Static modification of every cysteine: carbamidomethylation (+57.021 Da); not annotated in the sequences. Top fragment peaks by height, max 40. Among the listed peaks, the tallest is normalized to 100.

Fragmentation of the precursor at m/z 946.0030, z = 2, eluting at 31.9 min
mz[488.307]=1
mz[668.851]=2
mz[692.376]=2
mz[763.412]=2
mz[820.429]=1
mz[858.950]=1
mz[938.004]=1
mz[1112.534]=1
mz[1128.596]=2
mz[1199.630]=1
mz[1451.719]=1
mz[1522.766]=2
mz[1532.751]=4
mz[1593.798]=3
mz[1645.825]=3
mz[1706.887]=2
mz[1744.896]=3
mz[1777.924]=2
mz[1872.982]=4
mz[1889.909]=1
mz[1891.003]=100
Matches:
  IAIAADHAGYEYKEIVK 99%
PTMs: none; Molecular formula: C87H135N21O26; Theoretical neutral mass: 1889.9887 Da; Precursor mass error: +1.4 ppm; Intensity explained: 95%; Source protein: Ribose 5-phosphate isomerase B (rpiB, A0A3M7LGT3); Position in protein: 5-21; Species: Chryseobacterium nematophagum; Measured neutral mass: 1889.991 Da
Peak assignments: 488.307 [y4], 668.851 [y11++], 692.376 [b7], 763.412 [b8], 820.429 [b9], 1112.534 [b11], 1128.596 [y9], 1199.630 [y10], 1451.719 [y12], 1522.766 [y13], 1532.751 [b14], 1593.798 [y14], 1645.825 [b15], 1706.887 [y15], 1744.896 [b16], 1777.924 [y16], 1891.003 [parent]

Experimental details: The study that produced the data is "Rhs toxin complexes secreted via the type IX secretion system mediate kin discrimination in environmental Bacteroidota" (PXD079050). Taxon: Chryseobacterium nematophagum. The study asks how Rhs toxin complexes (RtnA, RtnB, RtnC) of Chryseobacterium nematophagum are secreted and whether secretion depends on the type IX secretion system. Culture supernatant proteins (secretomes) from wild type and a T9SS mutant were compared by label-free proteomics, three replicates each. Recorded for this sample: material: culture supernatant (secreted proteins); time: overnight culture; extract: TCA precipitation. Protease used: trypsin. Instrument for these spectra: timsTOF HT.